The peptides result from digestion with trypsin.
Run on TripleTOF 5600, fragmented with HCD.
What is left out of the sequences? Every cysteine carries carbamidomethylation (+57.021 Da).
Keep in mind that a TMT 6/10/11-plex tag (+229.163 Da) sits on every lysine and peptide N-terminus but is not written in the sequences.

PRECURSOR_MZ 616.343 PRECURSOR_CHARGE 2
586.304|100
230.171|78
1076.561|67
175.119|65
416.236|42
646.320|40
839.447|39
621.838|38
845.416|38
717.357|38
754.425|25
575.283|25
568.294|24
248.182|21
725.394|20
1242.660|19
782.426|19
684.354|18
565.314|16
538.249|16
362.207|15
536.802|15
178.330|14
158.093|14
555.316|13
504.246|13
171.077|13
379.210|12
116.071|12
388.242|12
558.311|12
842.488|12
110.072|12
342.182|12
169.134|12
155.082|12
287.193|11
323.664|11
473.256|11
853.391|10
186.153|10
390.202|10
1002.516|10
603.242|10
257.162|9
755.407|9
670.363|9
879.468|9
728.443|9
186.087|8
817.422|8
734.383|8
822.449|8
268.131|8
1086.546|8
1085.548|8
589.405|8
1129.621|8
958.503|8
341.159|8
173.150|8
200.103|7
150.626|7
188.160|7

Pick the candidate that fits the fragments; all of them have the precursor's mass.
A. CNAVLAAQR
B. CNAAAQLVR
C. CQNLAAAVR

Answer: B
Matching the b and y ions to the spectrum gives 6 for A, 10 for B and 4 for C.

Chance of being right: 0.99
Peak labels:
| m/z | ion |
|---|---|
| 158.093 | y1-NH3 |
| 175.119 | y1 |
| 230.171 | whole tag |
| 257.162 | y2-NH3 |
| 362.207 | a1 |
| 390.202 | b1 |
| 504.246 | b2 |
| 575.283 | b3 |
| 646.320 | b4 |
| 717.357 | b5 |
| 728.443 | y7 |
| 817.422 | a6 |
| 842.488 | y8 |
| 845.416 | b6 |
| 958.503 | b7 |